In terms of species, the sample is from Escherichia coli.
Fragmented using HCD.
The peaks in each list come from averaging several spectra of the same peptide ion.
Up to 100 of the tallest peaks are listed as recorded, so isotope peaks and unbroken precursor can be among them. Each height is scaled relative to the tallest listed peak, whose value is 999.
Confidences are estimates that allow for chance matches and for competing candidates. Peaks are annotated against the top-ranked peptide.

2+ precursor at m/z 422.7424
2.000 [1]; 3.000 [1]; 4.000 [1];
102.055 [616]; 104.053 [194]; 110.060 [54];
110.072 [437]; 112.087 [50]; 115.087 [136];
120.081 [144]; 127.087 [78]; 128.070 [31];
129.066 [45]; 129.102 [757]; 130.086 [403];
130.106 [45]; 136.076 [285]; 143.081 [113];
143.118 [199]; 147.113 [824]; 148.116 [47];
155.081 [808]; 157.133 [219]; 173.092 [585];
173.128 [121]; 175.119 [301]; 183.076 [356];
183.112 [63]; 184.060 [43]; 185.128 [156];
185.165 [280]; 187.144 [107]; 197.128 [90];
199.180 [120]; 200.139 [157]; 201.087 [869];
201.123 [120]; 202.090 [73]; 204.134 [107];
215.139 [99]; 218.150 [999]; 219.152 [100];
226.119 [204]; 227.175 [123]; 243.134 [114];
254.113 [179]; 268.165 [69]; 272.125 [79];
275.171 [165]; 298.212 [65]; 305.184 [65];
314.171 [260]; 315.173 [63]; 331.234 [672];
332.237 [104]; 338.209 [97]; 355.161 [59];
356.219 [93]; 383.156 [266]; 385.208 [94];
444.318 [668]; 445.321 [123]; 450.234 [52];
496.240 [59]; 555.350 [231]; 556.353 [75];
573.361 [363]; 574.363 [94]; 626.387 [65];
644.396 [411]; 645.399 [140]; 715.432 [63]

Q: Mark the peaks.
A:
147.113: y(1) +K
218.150: y(2) +A
331.234: y(3) +L
444.318: y(4) +I
573.361: y(5) +E
644.396: y(6) +A
715.432: y(7) +A
201.087: b(2) +EA
272.125: b(3) +A
129.102: y(1)-H2O
130.086: y(1)-NH3
200.139: y(2)-H2O
201.123: y(2)-NH3
555.350: y(5)-H2O
626.387: y(6)-H2O
183.076: b(2)-H2O
254.113: b(3)-H2O
383.156: b(4)-H2O
496.240: b(5)-H2O
102.055: a(1)
173.092: a(2)
115.087: int(AA-CO)
143.081: int(AA)
157.133: int(LA-CO)
185.128: int(LA)
199.180: int(IL-CO)
215.139: int(EI-CO)
227.175: int(IL)
243.134: int(EI)
298.212: int(ILA)
314.171: int(AEI)
338.209: int(EIL-H2O)
356.219: int(EIL)
385.208: int(AAEI)
130.106: y(1)-H2O isotope
148.116: y(1) isotope
202.090: b(2) isotope
219.152: y(2) isotope
315.173: int(AEI) isotope
332.237: y(3) isotope
445.321: y(4) isotope
556.353: y(5)-H2O isotope
574.363: y(5) isotope
645.399: y(6) isotope

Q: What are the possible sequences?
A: {"EAAEILAK": "85%", "EAAQ(deam)ILAK": "5%"}

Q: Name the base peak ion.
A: m/z 218.150 is y(2): the last 2 residues (AK), charge 1+.

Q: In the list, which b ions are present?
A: b2 and b3.

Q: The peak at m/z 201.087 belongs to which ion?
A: It is b(2) at m/z 201.087: the first 2 residues (EA), charge 1+.

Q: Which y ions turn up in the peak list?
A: y1, y2, y3, y4, y5, y6 and y7.